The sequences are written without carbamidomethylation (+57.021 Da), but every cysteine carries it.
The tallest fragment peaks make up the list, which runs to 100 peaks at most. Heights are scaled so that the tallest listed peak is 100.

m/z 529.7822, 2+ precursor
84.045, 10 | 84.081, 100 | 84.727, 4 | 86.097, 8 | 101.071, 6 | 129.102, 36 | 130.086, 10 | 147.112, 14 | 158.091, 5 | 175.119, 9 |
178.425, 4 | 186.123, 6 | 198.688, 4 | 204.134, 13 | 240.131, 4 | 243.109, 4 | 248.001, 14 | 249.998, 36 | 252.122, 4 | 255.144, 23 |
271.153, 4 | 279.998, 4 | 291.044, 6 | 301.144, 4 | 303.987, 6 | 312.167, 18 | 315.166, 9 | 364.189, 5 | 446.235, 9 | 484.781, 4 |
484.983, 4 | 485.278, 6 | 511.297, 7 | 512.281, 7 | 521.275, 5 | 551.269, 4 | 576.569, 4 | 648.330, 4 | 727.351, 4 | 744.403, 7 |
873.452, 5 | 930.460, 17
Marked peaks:
| m/z | ion |
|---|---|
| 84.08 | imm. K-NH3 |
| 129.10 | y1-H2O |
| 930.46 | y9 |
| 147.11 | y1 |
| 204.13 | y2 |
| 130.09 | y1-NH3 |
| 84.05 | imm. E-H2O |
| 315.17 | b3 |
| 446.24 | y4 |
| 86.10 | imm. L/I |
| 744.40 | y7 |
| 186.12 | b2 |
| 101.07 | imm. Q |
| 485.28 | b5 |
| 521.28 | p-NH3 2+ |
| 873.45 | y8 |
| 364.19 | b7 2+ |
Top hit: KGEGLQNQGK 99%
Modified residues: none
Formula: C43H75N15O16
Theoretical neutral mass: 1057.5516 Da
Error: -1.7 ppm
Explained intensity: 58%
Observed mass: 1057.550 Da

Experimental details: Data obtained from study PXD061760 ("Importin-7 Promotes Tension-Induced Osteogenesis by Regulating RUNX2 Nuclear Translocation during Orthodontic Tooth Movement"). The specimen is from Rattus norvegicus. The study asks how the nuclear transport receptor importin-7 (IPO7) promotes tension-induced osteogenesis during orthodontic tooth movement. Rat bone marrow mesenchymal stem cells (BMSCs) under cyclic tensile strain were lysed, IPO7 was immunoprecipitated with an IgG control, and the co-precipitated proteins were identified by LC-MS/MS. The digest was prepared with trypsin. Analysis was carried out on Q Exactive. The software merged each recognised isotope cluster into one peak at charge 1.